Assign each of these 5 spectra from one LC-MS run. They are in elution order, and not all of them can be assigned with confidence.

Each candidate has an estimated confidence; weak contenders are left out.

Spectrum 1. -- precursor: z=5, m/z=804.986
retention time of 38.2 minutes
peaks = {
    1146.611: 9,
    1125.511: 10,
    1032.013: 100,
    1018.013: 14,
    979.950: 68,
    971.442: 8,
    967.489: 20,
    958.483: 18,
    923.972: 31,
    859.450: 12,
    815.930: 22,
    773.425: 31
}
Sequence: [+229.1629]-LATEEPPPRSPPESESEPY[+79.9663]TFSHPNNGDVSSK[+229.1629]
Posterior probability: 0.55
Assignments:
ion	m/z
b5	773.425
b13 2+	815.930
b14 2+	859.450
b15 2+	923.972
b16-H2O 2+	958.483
b16 2+	967.489
y15-NH3 2+	971.442
y15 2+	979.950
b17 2+	1032.013
y9	1146.611

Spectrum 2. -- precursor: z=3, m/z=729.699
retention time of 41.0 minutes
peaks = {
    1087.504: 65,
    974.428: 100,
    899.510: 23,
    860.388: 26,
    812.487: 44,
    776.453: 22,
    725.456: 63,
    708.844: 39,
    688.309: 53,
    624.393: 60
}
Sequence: [+229.1629]-QTSAY[+79.9663]NISNSSTFTK[+229.1629]
Posterior probability: 0.85
Organism: Homo sapiens
Assignments:
ion	m/z
y3	624.393
y4	725.456
y5	812.487
b5	860.388
y6	899.510
b6	974.428
b7	1087.504

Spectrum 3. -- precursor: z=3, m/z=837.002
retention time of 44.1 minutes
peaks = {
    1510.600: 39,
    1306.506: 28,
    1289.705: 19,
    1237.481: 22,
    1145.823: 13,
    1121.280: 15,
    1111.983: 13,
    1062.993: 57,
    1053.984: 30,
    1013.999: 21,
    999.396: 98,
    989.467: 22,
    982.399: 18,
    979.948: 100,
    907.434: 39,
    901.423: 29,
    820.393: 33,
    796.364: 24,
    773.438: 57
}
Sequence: [+229.1629]-TASDTDSSY[+79.9663]C[+57.0215]IPTAGM[+15.9949]S[+79.9663]PSR
Posterior probability: 0.40
Runners-up: [+229.1629]-TASDTDSSY[+79.9663]C[+57.0215]IPTAGM[+15.9949]SPS[+79.9663]R (0.10)
These differ only in where the modification sits.
Assignments (first sequence):
ion	m/z
b6	820.393
y9-H3PO4	901.423
b7	907.434
y9	999.396
b9	1237.481
b11	1510.600

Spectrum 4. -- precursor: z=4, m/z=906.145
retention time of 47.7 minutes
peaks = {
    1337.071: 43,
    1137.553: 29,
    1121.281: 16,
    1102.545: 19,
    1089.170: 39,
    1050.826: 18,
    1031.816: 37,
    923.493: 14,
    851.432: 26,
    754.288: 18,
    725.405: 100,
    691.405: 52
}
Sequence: [+229.1629]-QVAYC[+57.0215]PSGK[+229.1629]PEGLNY[+79.9663]AC[+57.0215]LTHSGY[+79.9663]GDGSD
Posterior probability: 0.35
Assignments:
ion	m/z
b4	691.405
b9 2+	725.405
int PEGLNY[+79.9663]	754.288
b5	851.432
b13 2+	923.493
b16 2+	1137.553

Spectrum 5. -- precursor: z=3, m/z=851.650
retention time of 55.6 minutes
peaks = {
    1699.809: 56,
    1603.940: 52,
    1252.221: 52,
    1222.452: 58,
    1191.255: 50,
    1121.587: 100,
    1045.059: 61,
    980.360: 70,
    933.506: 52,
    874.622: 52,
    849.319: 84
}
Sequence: [+229.1629]-SM[+15.9949]GY[+79.9663]DDLDYGMMSDY[+79.9663]GTAR
Posterior probability: 0.60
Assignments:
ion	m/z
y7	849.319
y8	980.360
b8	1222.452

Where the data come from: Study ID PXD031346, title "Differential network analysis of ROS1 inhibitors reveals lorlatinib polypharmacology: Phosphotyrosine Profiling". The sample was prepared from Homo sapiens. Conditions of this sample: strain: CUTO28; material: cells; health: ROS1-fusion-positive lung cancer; extract: phosphotyrosine peptides (immunoaffinity and IMAC enrichment); multiplexed conditions: four ROS1 inhibitors (including lorlatinib) and vehicle (DMSO), plus DMSO calibrator channel. Proteins were subjected to digestion with trypsin. Note that the instrument was Q Exactive.